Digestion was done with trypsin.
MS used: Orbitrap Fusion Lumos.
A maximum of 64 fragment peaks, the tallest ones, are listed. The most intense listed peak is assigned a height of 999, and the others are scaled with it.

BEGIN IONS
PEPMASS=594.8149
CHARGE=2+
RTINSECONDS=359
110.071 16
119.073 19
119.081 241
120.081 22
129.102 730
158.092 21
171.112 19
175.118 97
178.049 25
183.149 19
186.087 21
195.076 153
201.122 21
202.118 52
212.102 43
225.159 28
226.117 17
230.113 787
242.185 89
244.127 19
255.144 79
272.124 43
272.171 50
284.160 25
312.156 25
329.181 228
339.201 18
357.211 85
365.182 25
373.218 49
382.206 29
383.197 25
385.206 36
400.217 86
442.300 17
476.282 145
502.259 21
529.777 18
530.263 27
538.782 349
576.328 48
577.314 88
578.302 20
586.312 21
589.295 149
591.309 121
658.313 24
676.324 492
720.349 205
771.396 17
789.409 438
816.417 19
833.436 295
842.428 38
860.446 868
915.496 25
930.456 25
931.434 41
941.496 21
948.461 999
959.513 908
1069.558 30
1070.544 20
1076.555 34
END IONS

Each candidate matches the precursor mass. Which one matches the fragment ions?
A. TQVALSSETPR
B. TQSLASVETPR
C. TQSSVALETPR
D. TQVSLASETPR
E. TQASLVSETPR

Choice A (TQVALSSETPR). Matches (b and y ions) = 12 for A, 7 for B, 7 for C, 10 for D and 8 for E.

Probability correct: 0.99
Assigned peaks:
- y1-NH3, 158.092
- int VA, 171.112
- y1, 175.118
- int LS, 201.122
- a2, 202.118
- b2-H2O, 212.102
- b2, 230.113
- y2-NH3, 255.144
- y2, 272.171
- b3-NH3, 312.156
- b3, 329.181
- y3, 373.218
- b4-H2O, 382.206
- b4, 400.217
- y4, 502.259
- y5, 589.295
- y6-H2O, 658.313
- y6, 676.324
- y7-H2O, 771.396
- y7, 789.409
- y8-H2O, 842.428
- y8, 860.446
- y9-H2O, 941.496
- y9, 959.513
- y10-H2O, 1069.558
- y10-NH3, 1070.544